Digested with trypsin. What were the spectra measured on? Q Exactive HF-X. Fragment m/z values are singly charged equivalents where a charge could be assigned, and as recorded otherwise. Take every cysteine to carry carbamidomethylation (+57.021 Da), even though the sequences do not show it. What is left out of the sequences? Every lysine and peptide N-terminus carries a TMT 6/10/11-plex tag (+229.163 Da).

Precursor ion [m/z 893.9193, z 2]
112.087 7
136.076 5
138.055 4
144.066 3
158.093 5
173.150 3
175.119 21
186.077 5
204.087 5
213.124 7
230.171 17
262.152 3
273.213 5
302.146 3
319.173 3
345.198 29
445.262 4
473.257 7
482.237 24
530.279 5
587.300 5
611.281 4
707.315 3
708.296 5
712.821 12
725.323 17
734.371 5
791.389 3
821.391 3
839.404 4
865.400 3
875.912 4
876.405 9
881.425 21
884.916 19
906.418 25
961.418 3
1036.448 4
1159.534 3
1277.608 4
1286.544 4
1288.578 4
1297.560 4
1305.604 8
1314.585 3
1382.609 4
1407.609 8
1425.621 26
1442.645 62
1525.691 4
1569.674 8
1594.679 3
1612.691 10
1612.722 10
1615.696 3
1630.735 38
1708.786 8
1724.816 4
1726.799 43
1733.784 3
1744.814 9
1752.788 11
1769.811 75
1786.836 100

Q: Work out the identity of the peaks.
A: 112.087 -> immonium R-NH3, 136.076 -> immonium Y, 158.093 -> y1-NH3, 175.119 -> y1, 230.171 -> tag ion, 262.152 -> y2, 302.146 -> y3-NH3, 319.173 -> y3, 345.198 -> b1, 445.262 -> a2, 473.257 -> b2, 482.237 -> y4, 530.279 -> b3, 587.300 -> b4, 611.281 -> y5, 707.315 -> y6-H2O, 708.296 -> y6-NH3, 712.821 -> y13-H2O++, 725.323 -> y6, 734.371 -> b5, 791.389 -> b6, 881.425 -> y7, 884.916 -> parent-H2O++, 906.418 -> b7, 1036.448 -> y9-NH3, 1159.534 -> b9-NH3, 1277.608 -> a10, 1288.578 -> b10-NH3, 1297.560 -> y12-NH3, 1305.604 -> b10, 1314.585 -> y12, 1425.621 -> y13-NH3, 1442.645 -> y13, 1525.691 -> b12, 1612.722 -> b13, 1786.836 -> parent

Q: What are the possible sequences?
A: DQGGFGDRNEYGSR (0.99)

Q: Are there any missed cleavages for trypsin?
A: Yes, 1; the enzyme did not cut after R8.

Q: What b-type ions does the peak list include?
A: b1, b2, b3, b4, b5, b6, b7, b10, b12 and b13.